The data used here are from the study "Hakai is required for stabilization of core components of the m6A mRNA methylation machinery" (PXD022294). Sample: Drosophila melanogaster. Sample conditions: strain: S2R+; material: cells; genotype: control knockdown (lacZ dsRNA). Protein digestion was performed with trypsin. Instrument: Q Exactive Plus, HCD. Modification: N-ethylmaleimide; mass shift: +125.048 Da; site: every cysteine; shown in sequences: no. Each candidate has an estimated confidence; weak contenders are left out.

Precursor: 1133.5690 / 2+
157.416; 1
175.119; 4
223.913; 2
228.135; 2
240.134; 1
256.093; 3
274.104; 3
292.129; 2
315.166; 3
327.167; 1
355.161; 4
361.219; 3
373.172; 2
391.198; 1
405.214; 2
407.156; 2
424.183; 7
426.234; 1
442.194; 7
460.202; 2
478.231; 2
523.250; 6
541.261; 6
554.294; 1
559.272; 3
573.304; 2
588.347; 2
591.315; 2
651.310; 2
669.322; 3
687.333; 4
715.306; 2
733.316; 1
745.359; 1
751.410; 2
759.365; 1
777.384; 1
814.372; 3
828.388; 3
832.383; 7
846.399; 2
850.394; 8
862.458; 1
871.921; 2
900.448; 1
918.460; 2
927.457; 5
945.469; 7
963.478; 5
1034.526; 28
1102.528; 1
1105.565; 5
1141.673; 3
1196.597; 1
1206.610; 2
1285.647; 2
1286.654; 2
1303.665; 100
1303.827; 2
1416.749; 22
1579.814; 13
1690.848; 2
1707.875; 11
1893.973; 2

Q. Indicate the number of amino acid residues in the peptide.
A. Length: 21 residues.

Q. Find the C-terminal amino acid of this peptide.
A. R, arginine.

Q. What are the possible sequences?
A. DGTVSVQYLPTAPGEYQVSVR - very high, 99%

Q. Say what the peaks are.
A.
1303.665,y12
1034.526,y9
1416.749,y13
1579.814,y14
1707.875,y15
850.394,b8
945.469,b9-18
832.383,b8-18
442.194,b5-18
541.261,b6-18
963.478,b9
1105.565,y10
687.333,b7
355.161,b4-18
175.119,y1
361.219,y3
315.166,internal-SVQ
274.104,b3
559.272,b6
256.093,b3-18
669.322,b7-18
1893.973,y17
373.172,b4
228.135,internal-VQ
292.129,internal-QY
1206.610,y11
478.231,internal-SVQY
1690.848,y15-17
1286.654,y12-18 13C
588.347,y5
1285.647,y12-18
751.410,y6
405.214,internal-QYL
460.202,b5
391.198,internal-VQY
327.167,internal-TAPG

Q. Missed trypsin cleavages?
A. Zero missed sites.

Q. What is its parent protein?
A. Filamin-A (cher, Q9VEN1), residues 1480 to 1500 (not unique: other genes encoding it, 2).